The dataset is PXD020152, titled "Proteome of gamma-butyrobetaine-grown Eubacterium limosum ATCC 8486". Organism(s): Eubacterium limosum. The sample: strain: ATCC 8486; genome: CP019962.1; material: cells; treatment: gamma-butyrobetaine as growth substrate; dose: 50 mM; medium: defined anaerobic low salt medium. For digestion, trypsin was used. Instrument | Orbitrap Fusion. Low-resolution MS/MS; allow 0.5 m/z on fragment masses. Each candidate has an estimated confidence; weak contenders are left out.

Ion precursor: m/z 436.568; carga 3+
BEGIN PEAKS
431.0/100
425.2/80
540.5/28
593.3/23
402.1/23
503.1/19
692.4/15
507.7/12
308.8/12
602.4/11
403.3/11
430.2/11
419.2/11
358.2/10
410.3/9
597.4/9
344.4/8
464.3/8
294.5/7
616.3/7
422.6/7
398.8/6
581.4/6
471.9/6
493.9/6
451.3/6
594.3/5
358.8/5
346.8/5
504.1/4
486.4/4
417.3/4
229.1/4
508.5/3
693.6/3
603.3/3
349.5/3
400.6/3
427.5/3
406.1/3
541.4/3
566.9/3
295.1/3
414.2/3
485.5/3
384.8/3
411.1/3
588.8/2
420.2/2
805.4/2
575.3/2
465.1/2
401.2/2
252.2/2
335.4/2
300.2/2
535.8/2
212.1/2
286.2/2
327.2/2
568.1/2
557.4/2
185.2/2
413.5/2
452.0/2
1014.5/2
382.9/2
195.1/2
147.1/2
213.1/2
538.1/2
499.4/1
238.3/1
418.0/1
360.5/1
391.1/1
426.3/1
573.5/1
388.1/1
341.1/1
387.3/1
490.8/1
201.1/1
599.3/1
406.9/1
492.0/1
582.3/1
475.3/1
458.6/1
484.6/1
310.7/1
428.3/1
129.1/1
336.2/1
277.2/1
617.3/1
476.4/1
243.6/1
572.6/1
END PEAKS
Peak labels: 464.3 is y4 | 593.3 is y5 +E | 692.4 is y6 +V | 346.8 is y6++ | 805.4 is y7 +I | 471.9 is y8++ +H | 540.5 is y9++ +H | 597.4 is y10++ +N | 229.1 is b2 +NN | 503.1 is b4 +HH | 252.2 is b4++ | 616.3 is b5 +I | 308.8 is b5++ | 358.2 is b6++ +V | 451.3 is b8++ +EG | 507.7 is b9++ +I | 581.4 is b10++ +F | 575.3 is y5-H2O | 212.1 is b2-NH3 | 431.0 is parent-H2O+++ | 465.1 is y4 isotope | 504.1 is b4 isotope | 594.3 is y5 isotope | 617.3 is b5 isotope
Peptide: NNHHIVEGIFK (confidence 99%)
Modifications: none
Formula: C59H90N18O16
Theoretical neutral mass: 1306.6782 Da
Backbone bonds with an ion: 10 of 10
Protein match: Imidazoleglycerol-phosphate dehydratase (hisB, A0ABT5USD6)
Protein's organism: Eubacterium limosum
Observed mass: 1306.682 Da